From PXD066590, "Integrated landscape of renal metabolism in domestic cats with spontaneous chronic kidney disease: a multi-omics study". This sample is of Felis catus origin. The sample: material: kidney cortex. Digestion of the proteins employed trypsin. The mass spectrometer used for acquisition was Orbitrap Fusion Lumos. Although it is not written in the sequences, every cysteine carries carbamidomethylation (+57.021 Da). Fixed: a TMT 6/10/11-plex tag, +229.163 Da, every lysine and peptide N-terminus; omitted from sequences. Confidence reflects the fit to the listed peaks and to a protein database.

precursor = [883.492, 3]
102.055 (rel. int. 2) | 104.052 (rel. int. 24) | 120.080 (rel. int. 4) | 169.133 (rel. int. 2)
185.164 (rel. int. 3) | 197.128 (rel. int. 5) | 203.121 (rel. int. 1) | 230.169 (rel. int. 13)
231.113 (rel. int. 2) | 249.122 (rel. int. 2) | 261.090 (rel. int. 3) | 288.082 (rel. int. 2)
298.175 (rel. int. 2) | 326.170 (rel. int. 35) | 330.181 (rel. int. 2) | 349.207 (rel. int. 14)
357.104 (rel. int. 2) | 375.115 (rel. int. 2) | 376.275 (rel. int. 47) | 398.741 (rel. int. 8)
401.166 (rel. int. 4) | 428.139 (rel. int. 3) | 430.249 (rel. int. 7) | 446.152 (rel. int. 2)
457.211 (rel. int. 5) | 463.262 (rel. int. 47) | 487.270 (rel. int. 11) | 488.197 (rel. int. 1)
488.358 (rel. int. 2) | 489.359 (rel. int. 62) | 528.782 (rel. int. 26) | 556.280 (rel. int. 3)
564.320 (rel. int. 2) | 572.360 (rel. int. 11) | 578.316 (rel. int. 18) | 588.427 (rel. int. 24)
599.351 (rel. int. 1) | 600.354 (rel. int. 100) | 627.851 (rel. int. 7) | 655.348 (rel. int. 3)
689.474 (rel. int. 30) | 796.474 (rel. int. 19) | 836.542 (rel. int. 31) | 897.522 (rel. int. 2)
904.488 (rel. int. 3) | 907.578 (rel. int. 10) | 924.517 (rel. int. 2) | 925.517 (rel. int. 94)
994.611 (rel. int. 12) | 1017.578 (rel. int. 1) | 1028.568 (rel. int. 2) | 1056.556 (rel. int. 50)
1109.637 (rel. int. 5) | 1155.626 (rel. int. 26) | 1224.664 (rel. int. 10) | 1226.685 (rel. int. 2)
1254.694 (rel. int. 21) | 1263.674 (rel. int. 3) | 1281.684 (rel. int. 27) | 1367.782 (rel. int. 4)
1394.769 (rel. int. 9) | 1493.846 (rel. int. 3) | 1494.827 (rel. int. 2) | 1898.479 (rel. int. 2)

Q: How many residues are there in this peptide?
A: Residues: 21.

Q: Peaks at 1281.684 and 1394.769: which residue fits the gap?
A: The step is 113.085; leucine or isoleucine (L/I) has residue mass 113.084 and matches it.

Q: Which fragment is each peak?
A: 376.275 -> y1; 489.359 -> y2; 588.427 -> y3; 689.474 -> y4; 836.542 -> y5; 907.578 -> y6; 994.611 -> y7; 1109.637 -> y8; 1224.664 -> y9; 1281.684 -> y10; 1394.769 -> y11; 1493.846 -> y12; 430.249 -> b2; 487.270 -> b3; 600.354 -> b4; 796.474 -> b6; 925.517 -> b7; 1056.556 -> b8; 1155.626 -> b9; 1254.694 -> b10; 1367.782 -> b11; 1263.674 -> y10-H2O; 572.360 -> a4; 897.522 -> a7; 1028.568 -> a8; 169.133 -> internal-PV-CO; 197.128 -> internal-PV; 231.113 -> internal-FT-H2O; 249.122 -> internal-FT; 261.090 -> internal-EM; 288.082 -> internal-GDD; 326.170 -> internal-PVE; 375.115 -> internal-GDDS; 401.166 -> internal-IGDD; 457.211 -> internal-PVEM; 556.280 -> internal-PVEMV; 655.348 -> internal-PVEMVV; 102.055 -> imm. E; 104.052 -> imm. M; 120.080 -> imm. F; 230.169 -> whole tag

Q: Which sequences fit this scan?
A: AEGIPVEMVVIGDDSAFTVLK (confidence 0.99)